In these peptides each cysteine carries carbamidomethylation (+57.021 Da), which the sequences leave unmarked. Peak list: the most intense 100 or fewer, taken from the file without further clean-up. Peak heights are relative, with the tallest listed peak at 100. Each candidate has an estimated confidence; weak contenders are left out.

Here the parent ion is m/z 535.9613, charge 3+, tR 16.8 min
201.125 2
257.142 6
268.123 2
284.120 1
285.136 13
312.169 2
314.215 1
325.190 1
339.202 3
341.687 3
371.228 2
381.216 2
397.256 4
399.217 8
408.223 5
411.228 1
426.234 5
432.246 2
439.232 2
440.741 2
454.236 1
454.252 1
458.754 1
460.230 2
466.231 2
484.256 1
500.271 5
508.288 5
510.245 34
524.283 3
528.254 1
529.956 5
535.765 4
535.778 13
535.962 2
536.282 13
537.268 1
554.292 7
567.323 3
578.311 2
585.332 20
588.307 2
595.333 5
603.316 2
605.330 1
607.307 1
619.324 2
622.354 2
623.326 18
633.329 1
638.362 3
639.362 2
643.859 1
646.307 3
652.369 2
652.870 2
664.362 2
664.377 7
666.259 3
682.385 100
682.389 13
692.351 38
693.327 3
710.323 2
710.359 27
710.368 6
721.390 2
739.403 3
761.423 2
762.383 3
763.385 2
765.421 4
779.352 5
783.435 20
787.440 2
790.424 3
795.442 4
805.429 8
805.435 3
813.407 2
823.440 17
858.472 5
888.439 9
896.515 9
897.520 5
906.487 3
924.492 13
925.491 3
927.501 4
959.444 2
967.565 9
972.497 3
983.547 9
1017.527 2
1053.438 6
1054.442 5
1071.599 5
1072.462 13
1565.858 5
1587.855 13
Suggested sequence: HFPQLSLTPTSLHK
Probability correct: 99%
PTMs: none
Chemical formula: C74H116N20O20
Error: -3.4 ppm
Share of listed intensity explained: 49%
Cleavages seen: 8 of 13
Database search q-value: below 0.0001
Organism: Akkermansia muciniphila
Observed mass: 1604.862 Da
Order not fixed by the main ion series: H1-F2, P3-Q4, T10-S11, L12-K14
Fragment matches: 692.351 b6-H2O, 510.245 b4, 710.359 b6, 783.435 y7, 585.332 y5, 623.326 b5, 823.440 b7, 536.282 PTSLH internal, 285.136 b2, 924.492 b8, 682.389 y6, 896.515 y8, 983.547 y9, 664.377 y6-H2O, 257.142 a2, 595.333 a5, 897.520 y8+i, 426.234 PQLS internal, 529.956 parent-H2O(3+), 765.421 y7-H2O, 397.256 y3, 906.487 b8-H2O, 339.202 PQL internal, 925.491 b8+i, 805.435 b7-H2O, 567.323 y5-H2O, 693.327 b6-NH3, 652.369 y12-H2O(2+), 439.232 TSLH internal, 312.169 b5(2+), 721.390 b13-H2O(2+), 535.962 parent(3+), 652.870 y12-H2O(2+)+i, 454.236 b8-NH3(2+)

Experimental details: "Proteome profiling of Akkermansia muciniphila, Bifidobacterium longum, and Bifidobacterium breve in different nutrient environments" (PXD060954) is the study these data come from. The sample was prepared from Akkermansia muciniphila ATCC BAA-835. Protein digestion was performed with trypsin. The mass spectrometer used for acquisition was timsTOF Pro.